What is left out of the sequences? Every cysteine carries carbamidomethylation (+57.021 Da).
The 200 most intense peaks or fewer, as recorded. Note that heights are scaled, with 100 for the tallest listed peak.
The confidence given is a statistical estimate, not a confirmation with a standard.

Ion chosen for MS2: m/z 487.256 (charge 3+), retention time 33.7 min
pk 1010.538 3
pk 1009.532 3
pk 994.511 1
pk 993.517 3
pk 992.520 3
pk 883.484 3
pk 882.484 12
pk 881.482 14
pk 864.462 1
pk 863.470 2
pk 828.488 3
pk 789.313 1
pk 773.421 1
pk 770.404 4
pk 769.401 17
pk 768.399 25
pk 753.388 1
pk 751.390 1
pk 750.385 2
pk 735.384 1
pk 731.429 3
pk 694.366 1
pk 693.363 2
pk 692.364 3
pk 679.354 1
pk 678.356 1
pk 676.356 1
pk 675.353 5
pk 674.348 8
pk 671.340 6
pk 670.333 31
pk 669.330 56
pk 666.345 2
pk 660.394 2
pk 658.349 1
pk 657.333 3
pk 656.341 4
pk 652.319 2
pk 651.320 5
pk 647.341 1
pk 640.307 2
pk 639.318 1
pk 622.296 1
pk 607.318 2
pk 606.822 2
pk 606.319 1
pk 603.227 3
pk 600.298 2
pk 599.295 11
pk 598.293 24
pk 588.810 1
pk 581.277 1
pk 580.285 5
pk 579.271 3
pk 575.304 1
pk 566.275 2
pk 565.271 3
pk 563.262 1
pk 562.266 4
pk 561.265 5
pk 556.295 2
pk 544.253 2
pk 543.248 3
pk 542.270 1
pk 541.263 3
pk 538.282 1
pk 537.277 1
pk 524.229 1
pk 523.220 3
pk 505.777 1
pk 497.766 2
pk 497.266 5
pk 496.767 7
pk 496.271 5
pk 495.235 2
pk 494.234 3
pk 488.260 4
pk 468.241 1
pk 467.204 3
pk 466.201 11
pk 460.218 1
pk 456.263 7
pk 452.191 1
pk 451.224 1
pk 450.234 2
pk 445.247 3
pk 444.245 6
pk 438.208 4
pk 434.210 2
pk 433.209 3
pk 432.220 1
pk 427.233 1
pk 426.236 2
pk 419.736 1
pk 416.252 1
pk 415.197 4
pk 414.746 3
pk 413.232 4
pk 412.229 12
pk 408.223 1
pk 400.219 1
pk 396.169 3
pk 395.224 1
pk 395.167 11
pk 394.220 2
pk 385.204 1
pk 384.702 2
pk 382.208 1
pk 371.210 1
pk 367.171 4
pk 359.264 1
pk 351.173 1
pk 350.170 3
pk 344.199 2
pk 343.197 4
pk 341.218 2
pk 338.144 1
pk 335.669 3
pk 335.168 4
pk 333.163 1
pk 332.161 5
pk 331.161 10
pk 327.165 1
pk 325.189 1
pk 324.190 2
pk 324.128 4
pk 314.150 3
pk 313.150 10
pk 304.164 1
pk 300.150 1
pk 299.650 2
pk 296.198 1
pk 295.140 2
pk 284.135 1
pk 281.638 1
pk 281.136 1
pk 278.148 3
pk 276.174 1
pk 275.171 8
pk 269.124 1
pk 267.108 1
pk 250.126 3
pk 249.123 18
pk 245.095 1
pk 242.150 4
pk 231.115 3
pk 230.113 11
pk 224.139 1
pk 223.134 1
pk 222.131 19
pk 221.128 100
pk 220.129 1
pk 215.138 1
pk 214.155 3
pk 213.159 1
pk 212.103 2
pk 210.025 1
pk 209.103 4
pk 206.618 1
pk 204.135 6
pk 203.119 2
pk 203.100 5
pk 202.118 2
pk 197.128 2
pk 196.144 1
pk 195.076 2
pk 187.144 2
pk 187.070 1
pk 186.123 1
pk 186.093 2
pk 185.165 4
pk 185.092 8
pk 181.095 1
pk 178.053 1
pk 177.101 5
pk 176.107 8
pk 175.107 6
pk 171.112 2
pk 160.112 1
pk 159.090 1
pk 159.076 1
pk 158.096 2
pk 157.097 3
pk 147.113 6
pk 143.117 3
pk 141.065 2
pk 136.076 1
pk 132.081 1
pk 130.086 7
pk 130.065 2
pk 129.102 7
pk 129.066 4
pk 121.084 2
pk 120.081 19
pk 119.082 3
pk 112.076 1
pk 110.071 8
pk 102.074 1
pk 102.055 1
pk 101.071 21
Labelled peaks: y1 at 147.113, y2 at 204.135, y3 at 275.171, y4 at 412.229, y4++ at 206.618, y6 at 598.293, y6++ at 299.650, y7 at 669.330, y7++ at 335.168, y8 at 768.399, y8++ at 384.702, y9 at 881.482, y10 at 1009.532, y12++ at 606.319, b2 at 249.123, b3 at 350.170, b5 at 579.271, b6 at 692.364, b13++ at 657.333, y1-H2O at 129.102, y1-NH3 at 130.086, y2-H2O at 186.123, y4-H2O at 394.220, y6-H2O at 580.285, y7-H2O at 651.320, y8-H2O at 750.385, y9-H2O at 863.470, y9-NH3 at 864.462, y10-NH3 at 992.520, y10-H2O++ at 496.271, b4-H2O at 433.209, b5-H2O at 561.265, b6-H2O at 674.348, b7-H2O at 773.421, a2 at 221.128, int AG at 129.066, int VA-CO at 143.117, int GE-CO at 159.076, int VA at 171.112, int TT-CO at 175.107, int TT-H2O at 185.092, int LV-CO at 185.165, int GE at 187.070, int TQ-CO at 202.118, int TT at 203.100, int HA at 209.103, int TQ-H2O at 212.103, int LV at 213.159, int QL-CO at 214.155, int TQ at 230.113, int QL at 242.150, int EH at 267.108, int TTQ-H2O at 313.150, int GEH at 324.128, int TQL-H2O at 325.189, int TTQ at 331.161, int EHA at 338.144, int QLV at 341.218, int TQL at 343.197, int AGEH at 395.167, int TTQL at 444.245, imm Q at 101.071, imm E at 102.055, imm H at 110.071, imm F at 120.081, imm Q iso1 at 102.074, imm F iso1 at 121.084, a2 iso1 at 222.131, a2 iso2 at 223.134, int TQ iso1 at 231.115, b2 iso1 at 250.126, y3 iso1 at 276.174, y6++ iso1 at 300.150, y7++ iso1 at 335.669, int TQL iso1 at 344.199, b3 iso1 at 351.173, y8++ iso1 at 385.204, y4-H2O iso1 at 395.224, int AGEH iso1 at 396.169, y4 iso1 at 413.232, b4-H2O iso1 at 434.210, int TTQL iso1 at 445.247, b5-H2O iso1 at 562.266, y6 iso1 at 599.295, y6 iso2 at 600.298, y12++ iso1 at 606.822, y12++ iso2 at 607.318, y7-H2O iso1 at 652.319, y7 iso1 at 670.333, y7 iso2 at 671.340, b6-H2O iso1 at 675.353, b6-H2O iso2 at 676.356, b6 iso1 at 693.363, b6 iso2 at 694.366, y8-H2O iso1 at 751.390, y8 iso1 at 769.401, y8 iso2 at 770.404, y9 iso1 at 882.484, y9 iso2 at 883.484, y10-NH3 iso1 at 993.517, y10 iso1 at 1010.538
Top candidate: TFTTQLVAGEHAGK
Reliability: 99%
Alternative assignments: none
Chemical formula: C64H102N18O21; Monoisotopic mass: 1458.7467 Da; Explained intensity: 78%; Bond coverage: 11 of 13; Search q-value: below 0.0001; Measured neutral mass: 1458.746 Da

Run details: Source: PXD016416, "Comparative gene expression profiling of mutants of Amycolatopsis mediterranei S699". Species of origin: Amycolatopsis mediterranei S699. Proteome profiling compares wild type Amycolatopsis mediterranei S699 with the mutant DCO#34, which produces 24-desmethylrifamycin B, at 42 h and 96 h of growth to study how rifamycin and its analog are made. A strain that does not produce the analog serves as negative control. The sample: material: cells. Protease: trypsin. The mass spectrometer used for acquisition was Q Exactive.